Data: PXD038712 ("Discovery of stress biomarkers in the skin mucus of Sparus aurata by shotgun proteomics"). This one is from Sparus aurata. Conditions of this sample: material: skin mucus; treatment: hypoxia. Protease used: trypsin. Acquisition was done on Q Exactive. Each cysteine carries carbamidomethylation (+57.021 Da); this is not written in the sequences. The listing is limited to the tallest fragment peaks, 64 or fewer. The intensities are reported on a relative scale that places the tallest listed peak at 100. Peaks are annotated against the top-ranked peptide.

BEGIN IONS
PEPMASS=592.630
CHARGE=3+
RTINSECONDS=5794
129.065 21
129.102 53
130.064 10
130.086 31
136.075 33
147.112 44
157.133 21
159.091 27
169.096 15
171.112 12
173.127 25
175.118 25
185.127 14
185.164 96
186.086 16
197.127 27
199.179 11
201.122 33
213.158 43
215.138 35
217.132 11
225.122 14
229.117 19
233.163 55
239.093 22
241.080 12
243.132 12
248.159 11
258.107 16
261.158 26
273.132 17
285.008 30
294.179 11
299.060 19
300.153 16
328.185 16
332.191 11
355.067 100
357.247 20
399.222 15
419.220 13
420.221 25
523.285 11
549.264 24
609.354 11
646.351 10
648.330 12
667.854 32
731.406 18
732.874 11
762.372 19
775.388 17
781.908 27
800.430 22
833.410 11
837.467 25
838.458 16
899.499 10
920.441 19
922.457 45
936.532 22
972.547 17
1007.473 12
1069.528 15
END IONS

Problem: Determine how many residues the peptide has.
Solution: The peptide is 16 residues long.

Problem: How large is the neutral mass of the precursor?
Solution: 1774.868 Da, which is the difference m/z − 1.00728 multiplied by 3.

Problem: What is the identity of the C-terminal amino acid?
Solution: The residue is lysine (K).

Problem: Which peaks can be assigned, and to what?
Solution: 185.16: a2 | 129.10: y1-H2O | 147.11: y1 | 213.16: b2 | 130.09: y1-NH3 | 159.09: imm. W | 420.22: y3 | 549.26: y4 | 920.44: y8 | 762.37: y6 | 300.15: internal DAL | 328.19: b3 | 399.22: b4 | 648.33: y5 | 1007.47: y9 | 833.41: y7

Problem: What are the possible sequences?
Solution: LVDALQESSANVESWK - 0.99

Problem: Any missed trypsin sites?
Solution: No site was missed.